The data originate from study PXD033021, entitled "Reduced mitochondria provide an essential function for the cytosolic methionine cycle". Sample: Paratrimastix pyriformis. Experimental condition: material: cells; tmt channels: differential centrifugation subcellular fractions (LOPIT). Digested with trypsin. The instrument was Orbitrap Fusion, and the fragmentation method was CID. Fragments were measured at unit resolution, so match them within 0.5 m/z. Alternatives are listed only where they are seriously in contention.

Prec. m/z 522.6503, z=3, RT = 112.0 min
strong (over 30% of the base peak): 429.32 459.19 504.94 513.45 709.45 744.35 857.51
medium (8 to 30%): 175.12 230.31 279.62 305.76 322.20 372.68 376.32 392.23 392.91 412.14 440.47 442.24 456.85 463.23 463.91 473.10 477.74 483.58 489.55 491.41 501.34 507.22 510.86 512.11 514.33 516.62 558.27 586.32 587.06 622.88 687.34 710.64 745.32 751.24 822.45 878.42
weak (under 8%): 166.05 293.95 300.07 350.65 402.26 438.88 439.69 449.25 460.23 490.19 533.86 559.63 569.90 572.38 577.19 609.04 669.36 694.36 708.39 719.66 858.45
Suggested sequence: [TMT6plex]-LVAPVLGEVHFR
Estimated probability: 0.99
Modified residues: a TMT 6/10/11-plex tag on the N-terminus
Formula: C71[13C]4H121N18[15N]O17
Calculated mass: 1564.9292 Da
Error: -0.1 ppm
Bond coverage: 8 of 11
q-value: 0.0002
Observed mass: 1564.929 Da
What each peak is: 175.12 -> y1, 230.31 -> y3²⁺, 279.62 -> y4²⁺, 322.20 -> y2, 372.68 -> y6²⁺, 429.32 -> y7²⁺, 440.47 -> b7²⁺, 442.24 -> b2 or y3-NH3, 459.19 -> y3, 460.23 -> y3 iso1, 504.94 -> b8²⁺, 513.45 -> b3, 514.33 -> b3 iso1, 516.62 -> prec-H2O³⁺, 558.27 -> y4, 622.88 -> b10²⁺, 669.36 -> y5-H2O, 687.34 -> y5, 709.45 -> b5, 710.64 -> b5 iso1, 744.35 -> y6, 745.32 -> y6 iso1, 822.45 -> b6, 857.51 -> y7, 858.45 -> y7 iso1